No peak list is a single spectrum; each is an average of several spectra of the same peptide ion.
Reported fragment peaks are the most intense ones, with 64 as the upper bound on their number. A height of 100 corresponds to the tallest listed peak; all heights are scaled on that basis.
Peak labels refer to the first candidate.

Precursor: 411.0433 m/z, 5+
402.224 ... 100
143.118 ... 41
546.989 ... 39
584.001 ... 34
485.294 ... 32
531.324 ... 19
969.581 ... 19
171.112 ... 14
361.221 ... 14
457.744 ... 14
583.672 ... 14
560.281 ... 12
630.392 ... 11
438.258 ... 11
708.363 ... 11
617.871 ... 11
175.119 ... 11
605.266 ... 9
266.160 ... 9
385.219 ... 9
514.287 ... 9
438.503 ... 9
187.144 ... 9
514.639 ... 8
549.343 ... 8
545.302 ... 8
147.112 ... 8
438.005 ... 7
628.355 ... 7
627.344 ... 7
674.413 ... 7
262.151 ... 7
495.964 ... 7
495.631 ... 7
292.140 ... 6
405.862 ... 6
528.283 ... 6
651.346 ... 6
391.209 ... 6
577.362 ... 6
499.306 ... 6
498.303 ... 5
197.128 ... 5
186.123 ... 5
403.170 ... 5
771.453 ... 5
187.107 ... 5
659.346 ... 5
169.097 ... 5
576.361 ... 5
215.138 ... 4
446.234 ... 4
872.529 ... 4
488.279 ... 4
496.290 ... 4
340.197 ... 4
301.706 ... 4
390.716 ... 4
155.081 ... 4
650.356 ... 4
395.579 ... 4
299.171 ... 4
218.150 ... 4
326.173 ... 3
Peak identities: {"175.119": "y1+ +R", "262.151": "y2+ +S", "361.221": "y3+ +V", "531.324": "y5+ +GI", "266.160": "y5++", "630.392": "y6+ +V", "495.964": "y13+++", "171.112": "b2+ +IG", "514.287": "y5-NH3+", "143.118": "a2+", "292.140": "internal PGH", "299.171": "internal GIQ", "496.290": "y13+++ 13C"}
Putative IDs:
* IGIQPGHIHKPGK[Carboxymethyl]VGIVSR (confidence 0.90)
PTMs: carboxymethylation on K13 | Chemical formula: C92H155N29O24 | Calculated mass: 2050.1800 Da | Matched intensity: 23% | Cleavages seen: 7 of 18 | From protein: Succinate--CoA ligase [ADP-forming] subunit alpha (sucD, P0AGE9) | Position in protein: 135-153 | Organism: Escherichia coli | Residues the ladder does not order: I1-G2, I3-G6, H7-K13, G15-I16

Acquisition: Derived from Escherichia coli. The method of fragmentation was HCD.